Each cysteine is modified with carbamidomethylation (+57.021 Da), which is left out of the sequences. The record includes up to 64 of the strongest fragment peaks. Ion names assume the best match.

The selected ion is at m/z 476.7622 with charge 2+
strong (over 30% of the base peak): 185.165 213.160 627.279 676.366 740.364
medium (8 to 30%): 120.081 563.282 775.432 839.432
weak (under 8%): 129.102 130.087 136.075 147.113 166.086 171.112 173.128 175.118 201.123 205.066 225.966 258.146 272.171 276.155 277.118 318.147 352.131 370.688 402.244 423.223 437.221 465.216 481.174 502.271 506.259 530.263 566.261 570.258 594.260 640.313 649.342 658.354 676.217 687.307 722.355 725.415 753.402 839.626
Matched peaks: y_1+ at 147.11, y_2+ at 276.16, y_3+ at 423.22, y_4+ at 570.26, y_5+ at 627.28, y_6+ at 740.36, y_6++ at 370.69, y_7+ at 839.43, b_2+ at 213.16, y_1-H2O+ at 129.10, y_1-NH3+ at 130.09, y_2-H2O+ at 258.15, y_4-CH4SO+ at 506.26, y_4-NH3++ at 277.12, y_5-CH4SO+ at 563.28, y_6-CH4SO+ at 676.37, y_6-H2O+ at 722.36, y_7-CH4SO+ at 775.43, a_2+ at 185.17, internal IG at 171.11, internal GM[Oxidation] at 205.07, internal IGM[Oxidation] at 318.15, internal GM[Oxidation]F at 352.13, internal IGM[Oxidation]F at 465.22, internal GM[Oxidation]FE at 481.17, imm F at 120.08
Peptide: IVIGM[Oxidation]FEK
ID confidence: high, 99%
Other contenders: none close
PTMs: oxidation on M5
Monoisotopic mass: 951.5099 Da
Bond coverage: 7 of 7
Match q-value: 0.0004
Precursor neutral mass: 951.510 Da

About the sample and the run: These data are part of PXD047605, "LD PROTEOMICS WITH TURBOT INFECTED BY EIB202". Material from Scophthalmus maximus was analysed. The sample: material: liver lipid droplets; time: 48 hours post-injection; treatment: PBS injection (control). Digestion: trypsin. Instrument used: Q Exactive HF. Fragmentation used: HCD.